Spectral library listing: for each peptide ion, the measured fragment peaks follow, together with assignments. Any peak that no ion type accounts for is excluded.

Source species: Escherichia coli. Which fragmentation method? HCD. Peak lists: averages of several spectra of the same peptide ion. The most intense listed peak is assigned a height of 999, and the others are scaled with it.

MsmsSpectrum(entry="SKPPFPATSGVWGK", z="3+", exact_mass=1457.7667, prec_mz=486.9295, peaks=[
    (120.081, 432, "immonium F"),
    (129.102, 999, "y1-H2O+"),
    (130.086, 101, "y1-NH3+"),
    (141.102, 108, "int PA-CO"),
    (147.113, 215, "y1+"),
    (159.091, 214, "immonium W"),
    (169.097, 115, "int PA"),
    (186.123, 70, "y2-H2O+"),
    (187.107, 31, "y2-NH3+"),
    (195.112, 45, "int PP"),
    (198.123, 59, "b2-H2O+"),
    (199.107, 32, "b2-NH3+"),
    (204.134, 250, "y2+"),
    (216.134, 157, "b2+"),
    (244.129, 32, "int SGV"),
    (313.186, 40, "b3+"),
    (327.683, 44, "b6++"),
    (345.177, 43, "int TSGV"),
    (363.202, 34, "b7++"),
    (390.212, 319, "y3+"),
    (393.213, 105, "b4-NH3+"),
    (410.237, 79, "b4+"),
    (442.734, 107, "y9-H2O++"),
    (451.740, 119, "y9++"),
    (470.271, 56, "int KPPF"),
    (489.281, 46, "y4+"),
    (510.270, 76, "int PPFPA"),
    (513.264, 36, "int PATSGV"),
    (540.281, 213, "b5-NH3+"),
    (546.303, 156, "y5+"),
    (557.308, 214, "b5+"),
    (613.321, 155, "y12-H2O++"),
    (622.329, 110, "y12++"),
    (633.335, 225, "y6+"),
    (725.399, 54, "b7+"),
    (734.382, 315, "y7+"),
    (787.414, 51, "y8-H2O+"),
    (805.419, 152, "y8+"),
    (884.459, 88, "y9-H2O+"),
    (902.472, 144, "y9+")
])
Assignment confidence: confident

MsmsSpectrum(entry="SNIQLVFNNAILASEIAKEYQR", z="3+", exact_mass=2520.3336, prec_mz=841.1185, peaks=[
    (174.089, 48, "a2+"),
    (175.120, 108, "y1+"),
    (184.073, 24, "b2-H2O+"),
    (185.057, 81, "b2-NH3+"),
    (185.166, 40, "int LV-CO"),
    (186.089, 28, "int NA"),
    (200.141, 45, "int AK"),
    (202.084, 999, "b2+"),
    (213.161, 41, "int LV"),
    (228.136, 51, "int NI"),
    (229.095, 52, "int NN"),
    (262.121, 71, "int FN"),
    (287.174, 73, "a3+"),
    (297.158, 39, "b3-H2O+"),
    (299.174, 42, "int NAI"),
    (300.132, 106, "int NNA"),
    (303.180, 38, "y2+"),
    (315.169, 336, "b3+"),
    (341.221, 72, "int QLV"),
    (355.236, 67, "int IQL"),
    (356.195, 29, "int NIQ"),
    (361.190, 20, "int VFN"),
    (376.164, 62, "int FNN"),
    (413.216, 57, "int NNAI"),
    (425.217, 43, "b4-H2O+"),
    (426.201, 111, "b4-NH3+"),
    (443.227, 154, "b4+"),
    (447.201, 132, "int FNNA"),
    (466.244, 120, "y3+"),
    (528.320, 43, "a5+"),
    (538.303, 47, "b5-H2O+"),
    (539.287, 127, "b5-NH3+"),
    (556.314, 137, "b5+"),
    (595.288, 162, "y4+"),
    (597.813, 31, "y10++"),
    (638.357, 77, "b6-NH3+"),
    (654.353, 84, "y11++"),
    (655.377, 44, "b6+"),
    (710.898, 66, "y12++"),
    (723.383, 115, "y5+"),
    (746.416, 70, "y13++"),
    (794.422, 192, "y6+"),
    (803.440, 94, "y14++"),
    (851.949, 31, "y15-NH3++"),
    (860.461, 194, "y15++"),
    (907.506, 139, "y7+"),
    (925.485, 62, "y16-NH3++"),
    (933.996, 505, "y16++"),
    (975.019, 65, "y17-NH3++"),
    (983.531, 392, "y17++"),
    (1031.558, 46, "y18-NH3++"),
    (1036.549, 118, "y8+"),
    (1040.071, 291, "y18++"),
    (1095.104, 47, "y19-H2O++"),
    (1095.593, 137, "y19-NH3++"),
    (1104.104, 121, "y19++"),
    (1123.581, 403, "y9+"),
    (1177.597, 35, "y10-NH3+"),
    (1194.620, 543, "y10+"),
    (1307.705, 724, "y11+"),
    (1420.789, 293, "y12+"),
    (1491.829, 115, "y13+"),
    (1605.871, 67, "y14+"),
    (1719.916, 55, "y15+"),
    (1866.995, 49, "y16+")
])
Assignment confidence: confident

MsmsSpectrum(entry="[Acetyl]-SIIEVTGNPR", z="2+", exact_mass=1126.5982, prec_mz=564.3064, peaks=[
    (158.093, 76, "y1-NH3+"),
    (173.128, 66, "int VT-CO"),
    (175.119, 314, "y1+"),
    (183.113, 45, "int VT-H2O"),
    (199.181, 186, "int II-CO"),
    (201.123, 112, "int VT"),
    (215.139, 150, "a2+"),
    (225.123, 673, "b2-H2O+"),
    (227.176, 78, "int II"),
    (243.134, 742, "b2+"),
    (255.145, 345, "y2-NH3+"),
    (272.172, 305, "y2+"),
    (328.223, 128, "a3+"),
    (356.218, 471, "b3+"),
    (369.188, 45, "y3-NH3+"),
    (386.215, 86, "y3+"),
    (443.237, 441, "y4+"),
    (485.260, 186, "b4+"),
    (544.283, 578, "y5+"),
    (643.353, 762, "y6+"),
    (754.384, 124, "y7-H2O+"),
    (772.396, 999, "y7+"),
    (885.480, 262, "y8+")
])
Assignment confidence: confident

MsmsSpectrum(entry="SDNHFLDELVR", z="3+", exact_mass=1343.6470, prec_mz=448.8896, peaks=[
    (102.056, 239, "immonium E"),
    (110.072, 999, "immonium H"),
    (120.081, 934, "immonium F"),
    (158.093, 89, "y1-NH3+"),
    (175.072, 270, "a2+"),
    (175.119, 841, "y1+"),
    (185.056, 86, "b2-H2O+"),
    (203.067, 251, "b2+"),
    (215.140, 74, "int EL-CO"),
    (217.083, 123, "int DE-CO"),
    (224.115, 71, "int NH-CO"),
    (243.135, 54, "int EL"),
    (245.077, 157, "int DE"),
    (252.110, 295, "int NH"),
    (257.161, 187, "y2-NH3+"),
    (274.188, 800, "y2+"),
    (285.135, 76, "int HF"),
    (367.137, 159, "int DNH"),
    (387.272, 778, "y3+"),
    (399.178, 109, "int NHF"),
    (426.174, 243, "a4+"),
    (436.159, 62, "b4-H2O+"),
    (454.169, 328, "b4+"),
    (498.304, 277, "y4-H2O+"),
    (514.208, 82, "int DNHF"),
    (514.781, 83, "y8++"),
    (516.315, 685, "y4+"),
    (573.243, 193, "a5+"),
    (583.226, 56, "b5-H2O+"),
    (601.238, 329, "b5+"),
    (613.331, 84, "y5-H2O+"),
    (631.343, 841, "y5+"),
    (714.322, 85, "b6+"),
    (744.427, 261, "y6+"),
    (829.349, 154, "b7+"),
    (891.495, 310, "y7+"),
    (958.391, 61, "b8+")
])
Assignment confidence: confident

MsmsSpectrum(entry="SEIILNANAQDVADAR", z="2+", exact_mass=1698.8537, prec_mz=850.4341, peaks=[
    (101.071, 181, "immonium Q"),
    (102.055, 57, "immonium E"),
    (158.091, 60, "y1-NH3+"),
    (175.118, 237, "y1+"),
    (217.081, 550, "b2+"),
    (228.133, 77, "int LN"),
    (246.156, 736, "y2+"),
    (330.166, 999, "b3+"),
    (361.187, 203, "y3+"),
    (412.255, 53, "int ILNA"),
    (415.257, 50, "a4+"),
    (425.245, 54, "b4-H2O+"),
    (432.219, 64, "y4+"),
    (443.253, 314, "b4+"),
    (531.290, 185, "y5+"),
    (646.310, 76, "y6+"),
    (741.413, 78, "b7+"),
    (774.370, 81, "y7+"),
    (845.407, 208, "y8+"),
    (959.453, 375, "y9+"),
    (1030.497, 498, "y10+"),
    (1031.488, 176, "y10+ iso1"),
    (1127.513, 81, "y11-NH3+"),
    (1144.529, 702, "y11+"),
    (1257.604, 513, "y12+"),
    (1370.703, 76, "y13+")
])
Assignment confidence: confident

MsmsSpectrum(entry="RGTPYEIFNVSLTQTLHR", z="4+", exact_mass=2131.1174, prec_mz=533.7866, peaks=[
    (175.119, 404, "y1+"),
    (206.619, 47, "b4++"),
    (287.178, 47, "a3+"),
    (312.177, 74, "y2+"),
    (315.175, 350, "b3+"),
    (375.201, 68, "int IFN"),
    (425.260, 82, "y3+"),
    (474.271, 51, "int IFNV"),
    (478.272, 164, "y8++"),
    (526.309, 80, "y4+"),
    (527.799, 73, "y9++"),
    (547.297, 187, "a5+"),
    (575.290, 423, "b5+"),
    (576.304, 80, "y10-NH3++"),
    (584.817, 55, "y10++"),
    (654.365, 147, "y5+"),
    (658.357, 136, "y11++"),
    (676.340, 83, "a6+"),
    (704.335, 999, "b6+"),
    (755.415, 438, "y6+"),
    (789.431, 45, "a7+"),
    (817.419, 209, "b7+"),
    (868.491, 188, "y7+"),
    (869.505, 55, "y7+ iso1"),
    (955.532, 525, "y8+"),
    (1054.601, 131, "y9+")
])
Assignment confidence: confident